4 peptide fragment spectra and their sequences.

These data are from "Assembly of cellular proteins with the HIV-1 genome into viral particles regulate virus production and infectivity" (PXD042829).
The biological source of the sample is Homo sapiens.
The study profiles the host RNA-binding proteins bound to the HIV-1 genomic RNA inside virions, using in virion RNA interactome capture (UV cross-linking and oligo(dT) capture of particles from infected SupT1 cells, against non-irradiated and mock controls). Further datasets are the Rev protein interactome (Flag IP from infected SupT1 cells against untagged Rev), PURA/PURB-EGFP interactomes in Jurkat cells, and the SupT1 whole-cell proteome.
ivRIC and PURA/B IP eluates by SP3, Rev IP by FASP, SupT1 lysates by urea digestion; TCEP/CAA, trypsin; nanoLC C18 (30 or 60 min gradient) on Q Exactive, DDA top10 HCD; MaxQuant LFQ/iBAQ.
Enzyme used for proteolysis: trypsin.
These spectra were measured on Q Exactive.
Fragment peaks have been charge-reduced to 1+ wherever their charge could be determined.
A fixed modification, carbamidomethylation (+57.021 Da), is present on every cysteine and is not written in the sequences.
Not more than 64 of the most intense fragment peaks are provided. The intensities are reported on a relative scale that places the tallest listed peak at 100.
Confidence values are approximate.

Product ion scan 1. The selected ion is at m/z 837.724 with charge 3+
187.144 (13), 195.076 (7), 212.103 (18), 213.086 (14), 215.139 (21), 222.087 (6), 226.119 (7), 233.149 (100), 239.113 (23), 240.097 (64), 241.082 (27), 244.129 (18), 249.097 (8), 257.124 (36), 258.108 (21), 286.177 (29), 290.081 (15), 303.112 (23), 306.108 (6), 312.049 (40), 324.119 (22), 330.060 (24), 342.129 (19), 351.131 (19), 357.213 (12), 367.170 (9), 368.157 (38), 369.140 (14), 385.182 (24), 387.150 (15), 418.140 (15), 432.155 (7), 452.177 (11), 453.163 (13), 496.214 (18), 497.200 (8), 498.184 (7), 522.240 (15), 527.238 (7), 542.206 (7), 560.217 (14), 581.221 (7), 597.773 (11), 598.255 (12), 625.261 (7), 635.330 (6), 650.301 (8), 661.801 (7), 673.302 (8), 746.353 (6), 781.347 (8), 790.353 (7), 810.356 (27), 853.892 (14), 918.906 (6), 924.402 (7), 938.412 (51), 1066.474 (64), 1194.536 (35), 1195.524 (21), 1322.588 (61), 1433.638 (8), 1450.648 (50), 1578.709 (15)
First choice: AACEQLHQQQQQQQEETAAATL
Match confidence: high
Modifications: only the fixed ones
Molecular formula: C101H163N33O40S
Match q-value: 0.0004
Cleavage: one end was not made by the enzyme
Stretches of unproven order: A1-C3, E15-A20, T21-L22
Fragment assignments: y2-18 = 215.139 | internal TAA-18 = 226.119 | y2 = 233.149 | internal EQ-18 = 240.097 | internal TAA = 244.129 | internal QQ = 257.124 | internal EQ = 258.108 | y3-18 = 286.177 | internal CE = 290.081 | b3 = 303.112 | y4-18 = 357.213 | internal QEE-18 = 369.140 | internal QQQ = 385.182 | internal QEE = 387.150 | internal CEQ = 418.140 | b4 = 432.155 | internal HQQQ = 522.240 | b5-18 = 542.206 | b5 = 560.217 | b10^2 = 597.773 | b11^2 = 661.801 | b6 = 673.302 | b13-17^2 = 781.347 | b7 = 810.356 | b14^2 = 853.892 | b8 = 938.412 | b9 = 1066.474 | b10 = 1194.536 | b11 = 1322.588 | b12-17 = 1433.638 | b12 = 1450.648 | b13 = 1578.709

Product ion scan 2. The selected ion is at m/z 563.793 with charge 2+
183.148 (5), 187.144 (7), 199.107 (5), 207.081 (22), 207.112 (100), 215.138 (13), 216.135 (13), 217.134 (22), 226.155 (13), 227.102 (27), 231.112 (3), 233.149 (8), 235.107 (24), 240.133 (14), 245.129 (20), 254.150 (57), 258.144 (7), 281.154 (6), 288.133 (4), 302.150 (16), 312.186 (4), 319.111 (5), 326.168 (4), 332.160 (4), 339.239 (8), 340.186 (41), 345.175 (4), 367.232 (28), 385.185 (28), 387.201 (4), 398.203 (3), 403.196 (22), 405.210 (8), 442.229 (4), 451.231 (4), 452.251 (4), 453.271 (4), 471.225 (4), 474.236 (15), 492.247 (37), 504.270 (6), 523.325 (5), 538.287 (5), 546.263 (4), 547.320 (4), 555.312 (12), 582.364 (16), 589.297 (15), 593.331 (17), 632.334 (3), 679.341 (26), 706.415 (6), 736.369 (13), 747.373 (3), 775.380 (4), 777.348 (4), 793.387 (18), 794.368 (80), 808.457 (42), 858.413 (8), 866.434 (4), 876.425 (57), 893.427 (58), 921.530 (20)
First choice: KEFSPFGTIT
Match confidence: high
Modifications: none
Molecular formula: C53H79N11O16
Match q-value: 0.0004
Cleavage: one end was not made by the enzyme
Stretches of unproven order: K1-E2
Fragment assignments: y2-18 = 215.138 | y2 = 233.149 | b2-18 = 240.133 | b2 = 258.144 | internal PFG = 302.150 | internal FSP = 332.160 | b3-18 = 387.201 | internal PFGT = 403.196 | b3 = 405.210 | b4-18 = 474.236 | b4 = 492.247 | b9^2 = 504.270 | y5 = 538.287 | b5 = 589.297 | b6 = 736.369 | b7-18 = 775.380 | b7 = 793.387 | b8-18 = 876.425

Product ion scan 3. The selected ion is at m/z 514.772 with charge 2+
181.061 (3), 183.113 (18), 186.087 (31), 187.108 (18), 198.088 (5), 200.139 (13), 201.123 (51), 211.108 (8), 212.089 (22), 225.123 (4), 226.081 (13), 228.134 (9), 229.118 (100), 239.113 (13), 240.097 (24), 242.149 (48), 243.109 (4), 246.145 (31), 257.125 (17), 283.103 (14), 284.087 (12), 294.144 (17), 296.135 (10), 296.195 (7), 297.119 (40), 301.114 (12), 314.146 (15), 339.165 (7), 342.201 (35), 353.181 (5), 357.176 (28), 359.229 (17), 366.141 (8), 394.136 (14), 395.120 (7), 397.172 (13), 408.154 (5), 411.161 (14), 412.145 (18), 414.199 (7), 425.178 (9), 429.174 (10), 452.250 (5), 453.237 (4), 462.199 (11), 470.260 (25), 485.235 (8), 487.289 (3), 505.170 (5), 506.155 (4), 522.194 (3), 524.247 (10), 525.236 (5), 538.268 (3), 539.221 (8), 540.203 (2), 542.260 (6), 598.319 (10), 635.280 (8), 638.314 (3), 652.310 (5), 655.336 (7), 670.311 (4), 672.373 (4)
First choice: LDLQQGQNL
Match confidence: high
Modifications: none
Molecular formula: C43H73N13O16
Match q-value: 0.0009
Cleavage: one end was not made by the enzyme
Stretches of unproven order: L1-D2, N8-L9
Fragment assignments: a2 = 201.123 | b2-18 = 211.108 | y2-18 = 228.134 | b2 = 229.118 | y2 = 246.145 | internal QQG = 314.146 | b3 = 342.201 | y3-17 = 357.176 | y4-17 = 414.199 | b4-18 = 452.250 | b4-17 = 453.237 | b4 = 470.260 | internal DLQQ = 485.235 | y5-17 = 542.260 | b5 = 598.319 | b6-17 = 638.314 | b6 = 655.336 | y6-17 = 670.311

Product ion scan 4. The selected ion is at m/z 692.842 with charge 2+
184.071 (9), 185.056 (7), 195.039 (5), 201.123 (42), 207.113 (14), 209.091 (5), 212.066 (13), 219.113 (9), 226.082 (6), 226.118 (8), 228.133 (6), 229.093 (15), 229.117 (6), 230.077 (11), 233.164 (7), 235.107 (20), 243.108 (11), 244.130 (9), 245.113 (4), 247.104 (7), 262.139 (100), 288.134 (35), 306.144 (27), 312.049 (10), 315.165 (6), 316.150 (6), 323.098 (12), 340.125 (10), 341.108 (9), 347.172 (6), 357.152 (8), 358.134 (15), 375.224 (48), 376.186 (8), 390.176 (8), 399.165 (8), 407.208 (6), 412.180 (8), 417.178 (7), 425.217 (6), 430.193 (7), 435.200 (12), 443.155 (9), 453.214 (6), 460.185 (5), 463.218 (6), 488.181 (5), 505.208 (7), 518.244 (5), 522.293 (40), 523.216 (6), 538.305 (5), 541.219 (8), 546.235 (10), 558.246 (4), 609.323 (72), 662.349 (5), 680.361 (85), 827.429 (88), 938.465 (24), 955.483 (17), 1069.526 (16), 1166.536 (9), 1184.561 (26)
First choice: SLN(deam)NQFASFIDK
Match confidence: high
Modifications: deamidation on N3
Molecular formula: C62H93N15O21
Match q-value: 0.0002
Stretches of unproven order: S1-L2, D11-K12
Fragment assignments: b2 = 201.123 | internal SF-28 = 207.113 | internal FA = 219.113 | internal LN(deam) = 229.117 | internal N(deam)N = 230.077 | internal SF = 235.107 | internal NQ = 243.108 | y2-18 = 244.130 | y2-17 = 245.113 | y2 = 262.139 | internal FAS-18 = 288.134 | internal FAS = 306.144 | b3 = 316.150 | internal QFA = 347.172 | internal N(deam)NQ = 358.134 | y3 = 375.224 | internal FID = 376.186 | internal NQF = 390.176 | b4-18 = 412.180 | b4 = 430.193 | internal FASF = 453.214 | internal SFID = 463.218 | y4 = 522.293 | b5 = 558.246 | y5 = 609.323 | y6-18 = 662.349 | y6 = 680.361 | y7 = 827.429 | y8-17 = 938.465 | y8 = 955.483 | y9 = 1069.526 | y10-18 = 1166.536 | y10 = 1184.561